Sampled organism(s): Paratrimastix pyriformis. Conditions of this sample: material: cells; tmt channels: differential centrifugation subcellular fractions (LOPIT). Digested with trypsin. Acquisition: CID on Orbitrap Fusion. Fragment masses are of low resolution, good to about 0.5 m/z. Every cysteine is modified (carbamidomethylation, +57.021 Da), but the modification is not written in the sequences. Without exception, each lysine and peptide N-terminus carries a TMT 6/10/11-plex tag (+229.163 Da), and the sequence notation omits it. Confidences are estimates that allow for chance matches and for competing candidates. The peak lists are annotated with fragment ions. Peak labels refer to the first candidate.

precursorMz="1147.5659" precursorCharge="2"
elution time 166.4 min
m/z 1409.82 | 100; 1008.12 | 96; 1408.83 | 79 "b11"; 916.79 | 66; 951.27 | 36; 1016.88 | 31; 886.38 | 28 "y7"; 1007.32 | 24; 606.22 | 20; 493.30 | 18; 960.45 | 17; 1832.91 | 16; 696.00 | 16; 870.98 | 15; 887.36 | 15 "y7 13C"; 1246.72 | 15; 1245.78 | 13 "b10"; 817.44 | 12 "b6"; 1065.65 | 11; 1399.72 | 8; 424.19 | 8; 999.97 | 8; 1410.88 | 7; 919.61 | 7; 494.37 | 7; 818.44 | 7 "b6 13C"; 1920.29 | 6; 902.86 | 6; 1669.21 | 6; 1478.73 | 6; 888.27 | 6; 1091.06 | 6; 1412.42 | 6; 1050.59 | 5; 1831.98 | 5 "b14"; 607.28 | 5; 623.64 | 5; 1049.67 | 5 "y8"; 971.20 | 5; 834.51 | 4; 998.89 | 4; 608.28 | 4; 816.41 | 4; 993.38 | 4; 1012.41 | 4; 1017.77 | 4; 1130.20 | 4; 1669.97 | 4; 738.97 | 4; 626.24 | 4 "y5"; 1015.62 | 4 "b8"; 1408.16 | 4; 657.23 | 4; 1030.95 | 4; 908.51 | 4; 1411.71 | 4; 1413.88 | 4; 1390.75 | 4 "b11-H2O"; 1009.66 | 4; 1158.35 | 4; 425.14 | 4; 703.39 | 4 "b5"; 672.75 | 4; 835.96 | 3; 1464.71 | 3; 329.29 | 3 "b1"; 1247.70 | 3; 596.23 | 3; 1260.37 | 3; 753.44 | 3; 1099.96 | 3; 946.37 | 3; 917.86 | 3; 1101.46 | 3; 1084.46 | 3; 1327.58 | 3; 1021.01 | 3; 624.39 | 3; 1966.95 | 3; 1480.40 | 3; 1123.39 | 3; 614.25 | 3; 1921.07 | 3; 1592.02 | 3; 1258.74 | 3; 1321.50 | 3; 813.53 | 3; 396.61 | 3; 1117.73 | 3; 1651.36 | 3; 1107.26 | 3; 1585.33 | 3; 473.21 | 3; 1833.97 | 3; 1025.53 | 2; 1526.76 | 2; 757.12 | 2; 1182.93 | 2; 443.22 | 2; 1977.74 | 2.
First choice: VGPYGNPTETYPYYSLPF (probable, 85%) or something unlisted (unlikely, 15%)
Modified residues: only the fixed ones | Molecular formula: C108[13C]4H153N20[15N]O31 | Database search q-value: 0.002 | Source protein: Transmembrane 9 superfamily member (PAPYR_2327, A0ABQ8UQ47) | Species: Paratrimastix pyriformis | Measured neutral mass: 2293.117 Da | Peptide ends: one end was not made by the enzyme | Residues whose order the peaks leave open: G2-G5, P7-T8, E9-T10, P12-Y13, S15-F18